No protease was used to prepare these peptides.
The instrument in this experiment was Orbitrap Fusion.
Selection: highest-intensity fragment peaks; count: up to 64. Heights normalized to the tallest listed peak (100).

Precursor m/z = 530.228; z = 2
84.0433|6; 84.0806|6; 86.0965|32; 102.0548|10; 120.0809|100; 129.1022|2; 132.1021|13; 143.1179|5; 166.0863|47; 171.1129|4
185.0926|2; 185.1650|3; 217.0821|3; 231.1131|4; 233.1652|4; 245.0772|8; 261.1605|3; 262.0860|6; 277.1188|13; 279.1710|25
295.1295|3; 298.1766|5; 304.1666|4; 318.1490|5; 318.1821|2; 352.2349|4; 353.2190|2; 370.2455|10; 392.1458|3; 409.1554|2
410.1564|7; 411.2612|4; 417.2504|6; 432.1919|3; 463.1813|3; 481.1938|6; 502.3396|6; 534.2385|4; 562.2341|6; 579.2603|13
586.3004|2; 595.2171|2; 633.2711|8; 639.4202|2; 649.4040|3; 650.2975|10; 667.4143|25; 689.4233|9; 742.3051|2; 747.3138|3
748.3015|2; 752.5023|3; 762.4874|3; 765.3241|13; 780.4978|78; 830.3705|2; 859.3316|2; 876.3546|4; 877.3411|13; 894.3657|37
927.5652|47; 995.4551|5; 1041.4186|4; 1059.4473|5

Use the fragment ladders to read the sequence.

The precursor is at m/z 530.228, its charge is 2+, and its neutral mass is 1058.441 Da.

y series, read from the C-terminus, starting from water plus a proton (19.018):
y1 166.0863: +147.0685 = F
y2 295.1295: +129.0432 = E
y3 410.1564: +115.0269 = D
y4 481.1938: +71.0374 = A
y6 742.3051: +261.1113 = a gap (could be F + N, in either order)
Remainder from the last y ion to MH+: 317.14 = an unread stretch

b series, N-terminal residue first, counted from a proton (1.007):
b2 171.1129: +170.1056 = a gap (could be A + V, or G + L/I, in either order)
b3 318.1490: +147.0361 = M(+15.99)
b4 432.1919: +114.0429 = N
b5 579.2603: +147.0684 = F
b6 650.2975: +71.0372 = A
b7 765.3241: +115.0266 = D
b8 894.3657: +129.0416 = E
Beyond the last b ion, up to the whole peptide (MH+, less water): 147.07 = F

Result: <gap 170.1056>M[Oxidation]NFADEF, incomplete where a mass is shown.

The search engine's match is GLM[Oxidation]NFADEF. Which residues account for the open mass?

GL weighs 170.106, for the gap of 170.1056.
Its calculated mass is 1058.438 Da, and the precursor gives 1058.441.

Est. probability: 99%
Annotated peaks: Imm-E-H2O at 84.0433, Imm-L/I at 86.0965, Imm-E at 102.0548, Imm-F at 120.0809, a2 at 143.1179, y1 at 166.0863, b2 at 171.1129, internal DE-CO at 217.0821, internal DE at 245.0772, internal M[Oxidation]N at 262.0860, y2-H2O at 277.1188, y2 at 295.1295, b3 at 318.1490, y3-H2O at 392.1458, internal M[Oxidation]NF at 409.1554, y3 at 410.1564, b4 at 432.1919, y4-H2O at 463.1813, y4 at 481.1938, b5-NH3 at 562.2341, b5 at 579.2603, b6-CH4SO at 586.3004, b6-NH3 at 633.2711, b6 at 650.2975, y6 at 742.3051, b7-H2O at 747.3138, b7-NH3 at 748.3015, b7 at 765.3241, b8-CH4SO at 830.3705, b8-H2O at 876.3546, b8-NH3 at 877.3411, b8 at 894.3657, prec at 1059.4473